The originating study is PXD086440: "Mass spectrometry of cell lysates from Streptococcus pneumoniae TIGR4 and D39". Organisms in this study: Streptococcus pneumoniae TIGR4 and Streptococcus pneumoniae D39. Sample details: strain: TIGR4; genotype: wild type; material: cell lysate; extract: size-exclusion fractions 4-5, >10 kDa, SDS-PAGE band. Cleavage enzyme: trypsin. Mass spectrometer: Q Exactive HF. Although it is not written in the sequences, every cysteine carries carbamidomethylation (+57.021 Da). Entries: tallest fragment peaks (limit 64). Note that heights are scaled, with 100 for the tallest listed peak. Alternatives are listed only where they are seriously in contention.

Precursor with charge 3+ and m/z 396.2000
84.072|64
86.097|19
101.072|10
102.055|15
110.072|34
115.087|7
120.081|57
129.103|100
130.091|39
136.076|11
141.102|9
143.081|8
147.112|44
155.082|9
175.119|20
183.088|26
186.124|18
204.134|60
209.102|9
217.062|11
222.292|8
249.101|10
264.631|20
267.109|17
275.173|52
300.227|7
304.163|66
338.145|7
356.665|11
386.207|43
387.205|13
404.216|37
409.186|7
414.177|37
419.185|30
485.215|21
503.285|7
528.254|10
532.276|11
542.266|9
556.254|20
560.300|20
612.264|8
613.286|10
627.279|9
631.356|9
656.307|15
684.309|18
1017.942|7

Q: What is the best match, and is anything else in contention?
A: FEHAAAGVEAGK [0.99]

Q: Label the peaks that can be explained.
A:
immonium E 102.055
immonium H 110.072
internal AA-CO 115.087
immonium F 120.081
y1-H2O 129.103
internal AA 143.081
y1 147.112
y2-H2O 186.124
y2 204.134
internal HA 209.102
internal EH 267.109
y3 275.173
y10^3+ 304.163
internal EHA 338.145
y4-H2O 386.207
y9^2+ 387.205
y4 404.216
b3 414.177
b4 485.215
y5 503.285
a5 528.254
b5 556.254
y6 560.300
b6 627.279
b7 684.309